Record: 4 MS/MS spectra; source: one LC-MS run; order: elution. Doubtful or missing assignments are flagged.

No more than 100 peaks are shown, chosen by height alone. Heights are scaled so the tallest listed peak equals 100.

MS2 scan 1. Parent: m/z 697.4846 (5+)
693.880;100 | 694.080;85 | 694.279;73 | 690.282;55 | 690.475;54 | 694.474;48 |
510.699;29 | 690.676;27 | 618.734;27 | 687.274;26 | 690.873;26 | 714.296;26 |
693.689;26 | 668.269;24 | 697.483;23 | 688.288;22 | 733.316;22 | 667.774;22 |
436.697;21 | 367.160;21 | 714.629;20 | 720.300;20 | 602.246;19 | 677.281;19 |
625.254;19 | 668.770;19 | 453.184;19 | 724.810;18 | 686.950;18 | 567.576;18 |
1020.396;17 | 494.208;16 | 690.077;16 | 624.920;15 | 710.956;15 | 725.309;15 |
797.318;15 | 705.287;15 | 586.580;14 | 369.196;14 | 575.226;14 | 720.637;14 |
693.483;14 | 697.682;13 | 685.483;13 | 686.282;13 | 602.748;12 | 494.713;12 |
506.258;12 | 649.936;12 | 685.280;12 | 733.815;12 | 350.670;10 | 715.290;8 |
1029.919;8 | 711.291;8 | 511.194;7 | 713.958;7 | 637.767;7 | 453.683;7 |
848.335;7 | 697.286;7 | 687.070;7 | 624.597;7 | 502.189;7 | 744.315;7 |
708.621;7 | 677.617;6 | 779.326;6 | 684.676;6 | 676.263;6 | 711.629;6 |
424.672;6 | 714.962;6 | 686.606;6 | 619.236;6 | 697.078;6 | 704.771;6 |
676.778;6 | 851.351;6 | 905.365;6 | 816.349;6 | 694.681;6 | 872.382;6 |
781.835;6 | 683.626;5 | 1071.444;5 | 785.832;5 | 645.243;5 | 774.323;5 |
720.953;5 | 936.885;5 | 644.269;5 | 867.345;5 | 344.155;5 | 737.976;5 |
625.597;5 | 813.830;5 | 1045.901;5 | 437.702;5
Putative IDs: none found

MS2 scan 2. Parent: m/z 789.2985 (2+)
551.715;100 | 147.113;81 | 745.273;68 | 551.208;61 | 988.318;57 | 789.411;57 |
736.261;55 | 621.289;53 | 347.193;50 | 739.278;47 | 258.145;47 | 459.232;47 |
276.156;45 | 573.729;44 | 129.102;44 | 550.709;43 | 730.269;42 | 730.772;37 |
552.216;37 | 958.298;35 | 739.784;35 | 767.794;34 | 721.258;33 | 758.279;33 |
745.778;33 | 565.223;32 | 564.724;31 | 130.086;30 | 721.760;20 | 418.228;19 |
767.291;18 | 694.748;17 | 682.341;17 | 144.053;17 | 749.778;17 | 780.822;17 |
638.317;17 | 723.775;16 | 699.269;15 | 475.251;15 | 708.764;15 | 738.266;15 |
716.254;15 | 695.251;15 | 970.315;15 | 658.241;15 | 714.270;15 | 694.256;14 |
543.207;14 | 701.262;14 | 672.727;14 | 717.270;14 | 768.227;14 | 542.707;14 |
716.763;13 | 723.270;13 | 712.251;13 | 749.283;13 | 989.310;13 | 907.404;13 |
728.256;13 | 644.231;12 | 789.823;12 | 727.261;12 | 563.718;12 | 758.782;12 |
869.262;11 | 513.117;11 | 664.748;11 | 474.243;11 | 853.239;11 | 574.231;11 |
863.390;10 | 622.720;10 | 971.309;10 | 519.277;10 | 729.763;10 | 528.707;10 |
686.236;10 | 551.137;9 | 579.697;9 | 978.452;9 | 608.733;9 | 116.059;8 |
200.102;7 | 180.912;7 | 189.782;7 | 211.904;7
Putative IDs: unassigned

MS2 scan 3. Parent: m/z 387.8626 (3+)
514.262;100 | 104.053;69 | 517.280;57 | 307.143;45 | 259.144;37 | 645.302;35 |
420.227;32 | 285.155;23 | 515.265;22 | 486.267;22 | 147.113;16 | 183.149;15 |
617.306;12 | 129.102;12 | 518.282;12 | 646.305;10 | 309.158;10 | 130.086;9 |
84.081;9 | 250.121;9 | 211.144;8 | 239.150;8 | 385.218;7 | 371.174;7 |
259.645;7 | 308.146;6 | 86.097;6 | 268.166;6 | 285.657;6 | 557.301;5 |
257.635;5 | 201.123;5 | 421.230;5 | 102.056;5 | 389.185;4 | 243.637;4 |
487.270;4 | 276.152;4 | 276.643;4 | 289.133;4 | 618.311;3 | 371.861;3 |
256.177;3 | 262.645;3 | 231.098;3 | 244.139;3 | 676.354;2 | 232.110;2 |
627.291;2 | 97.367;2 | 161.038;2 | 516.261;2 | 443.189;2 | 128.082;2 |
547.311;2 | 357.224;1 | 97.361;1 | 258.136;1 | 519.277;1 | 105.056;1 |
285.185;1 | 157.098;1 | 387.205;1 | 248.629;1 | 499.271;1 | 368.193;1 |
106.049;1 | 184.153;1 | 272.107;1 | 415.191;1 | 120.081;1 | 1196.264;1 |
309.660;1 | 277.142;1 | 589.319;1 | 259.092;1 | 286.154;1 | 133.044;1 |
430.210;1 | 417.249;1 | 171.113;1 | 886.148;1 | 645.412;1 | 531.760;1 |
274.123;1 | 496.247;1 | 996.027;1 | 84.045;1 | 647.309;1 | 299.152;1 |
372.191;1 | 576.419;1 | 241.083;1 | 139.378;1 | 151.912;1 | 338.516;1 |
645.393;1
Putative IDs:
* VREEMPLGCK (confidence 90%)
Matched peaks:
514.262	b_4+
104.053	immonium M
517.280	y_5+
307.143	y_3+
259.144	y_5++
645.302	b_5+
420.227	y_4+
515.265	b_4+ 13C
486.267	a_4+
147.113	y_1+
183.149	int PL-CO
617.306	a_5+
129.102	y_1-H2O+
518.282	y_5+ 13C
646.305	b_5+ 13C
130.086	y_1-NH3+
84.081	immonium K-NH3
250.121	y_2+
211.144	int PL
239.150	b_2-NH3+
385.218	b_3+
371.174	int PLGC
259.645	y_5++ 13C
308.146	y_3+ 13C
86.097	immonium L/I
268.166	int PLG
257.635	b_4++
421.230	y_4+ 13C
102.056	immonium E
487.270	a_4+ 13C
289.133	y_3-H2O+
618.311	a_5+ 13C
256.177	b_2+
231.098	int EE-CO
232.110	y_2-H2O+
627.291	b_5-H2O+
161.038	int GC
357.224	a_3+
258.136	b_4++ 13C
105.056	immonium M 13C
248.629	b_4-H2O++
368.193	b_3-NH3+
184.153	int PL-CO 13C
415.191	int REE
120.081	b_2-NH3++
259.092	int EE
133.044	int GC-CO
171.113	int LG
531.760	y_9++
274.123	int LGC
496.247	b_4-H2O+
84.045	immonium E-H2O
647.309	b_5+ 13C2
241.083	int EE-H2O

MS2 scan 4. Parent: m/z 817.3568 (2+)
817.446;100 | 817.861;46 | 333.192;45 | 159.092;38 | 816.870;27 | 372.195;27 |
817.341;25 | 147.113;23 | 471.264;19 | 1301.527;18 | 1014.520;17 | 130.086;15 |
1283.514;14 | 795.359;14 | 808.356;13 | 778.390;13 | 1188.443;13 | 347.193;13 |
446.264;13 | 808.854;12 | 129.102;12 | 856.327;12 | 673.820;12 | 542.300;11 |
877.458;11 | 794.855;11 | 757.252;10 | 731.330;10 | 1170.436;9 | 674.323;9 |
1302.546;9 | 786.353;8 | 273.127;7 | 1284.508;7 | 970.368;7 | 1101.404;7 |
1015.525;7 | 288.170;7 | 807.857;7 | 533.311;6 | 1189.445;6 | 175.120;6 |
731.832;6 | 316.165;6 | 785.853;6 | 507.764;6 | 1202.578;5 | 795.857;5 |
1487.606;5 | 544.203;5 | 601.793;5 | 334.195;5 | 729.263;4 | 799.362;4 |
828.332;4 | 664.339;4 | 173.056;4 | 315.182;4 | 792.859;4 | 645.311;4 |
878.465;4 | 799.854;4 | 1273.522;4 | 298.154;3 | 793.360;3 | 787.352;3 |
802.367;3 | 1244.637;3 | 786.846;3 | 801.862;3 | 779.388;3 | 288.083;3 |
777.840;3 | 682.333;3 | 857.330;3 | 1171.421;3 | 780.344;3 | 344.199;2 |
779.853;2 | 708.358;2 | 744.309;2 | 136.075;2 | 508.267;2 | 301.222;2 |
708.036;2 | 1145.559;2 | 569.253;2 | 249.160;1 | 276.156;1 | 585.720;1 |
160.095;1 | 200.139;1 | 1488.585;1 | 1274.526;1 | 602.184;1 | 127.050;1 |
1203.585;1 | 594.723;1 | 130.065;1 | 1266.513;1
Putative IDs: unassigned

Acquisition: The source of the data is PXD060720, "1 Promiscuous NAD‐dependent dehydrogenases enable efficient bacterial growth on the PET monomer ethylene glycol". The sample was obtained from Paracoccus denitrificans SD1. Sample details: material: cells. Proteolytic enzyme: trypsin. The spectra come from Orbitrap Exploris 480, and fragmentation was by HCD.